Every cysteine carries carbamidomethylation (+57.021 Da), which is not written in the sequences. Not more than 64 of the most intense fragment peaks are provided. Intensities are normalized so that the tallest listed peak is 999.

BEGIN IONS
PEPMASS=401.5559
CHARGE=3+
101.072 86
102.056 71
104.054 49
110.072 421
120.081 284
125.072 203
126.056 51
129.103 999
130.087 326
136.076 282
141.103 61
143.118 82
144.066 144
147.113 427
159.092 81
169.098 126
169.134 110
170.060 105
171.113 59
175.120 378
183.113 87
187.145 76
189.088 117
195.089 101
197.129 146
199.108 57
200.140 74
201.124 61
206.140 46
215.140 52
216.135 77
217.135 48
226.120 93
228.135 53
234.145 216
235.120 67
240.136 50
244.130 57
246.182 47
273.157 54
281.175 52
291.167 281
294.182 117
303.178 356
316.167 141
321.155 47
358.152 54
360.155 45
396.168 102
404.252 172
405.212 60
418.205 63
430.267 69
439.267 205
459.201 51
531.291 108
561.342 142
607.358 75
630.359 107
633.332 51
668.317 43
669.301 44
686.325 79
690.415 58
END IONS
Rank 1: YGHTLNILGSK - 0.99
Mods: none | Molecular formula: C54H87N15O16 | Precursor error: +0.3 ppm | Explained intensity: 42% | Bonds covered: 7 of 10 | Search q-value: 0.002 | Protein match: Cell polarity protein (NCU00622, Q7SI30) | Protein positions: 253-263 | Taxon: Neurospora crassa | Precursor neutral mass: 1201.646 Da
Explained peaks: 110.072 immonium H, 129.103 y1-H2O, 130.087 y1-NH3, 136.076 immonium Y, 147.113 y1, 216.135 y2-H2O, 234.145 y2, 273.157 y3-H2O, 291.167 y3, 358.152 b3, 404.252 y4, 459.201 b4, 668.317 b6-H2O, 669.301 b6-NH3, 686.325 b6

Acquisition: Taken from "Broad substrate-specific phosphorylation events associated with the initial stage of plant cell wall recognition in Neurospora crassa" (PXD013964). organism=Neurospora crassa. Experimental condition: strain: FGSC 2489; genotype: wild type; medium: Vogel's salts, pre-grown on 2% sucrose; treatment: D-xylose; dose: 2 mM; time: 2 minute. Enzyme used for proteolysis: trypsin. Instrument: Q Exactive.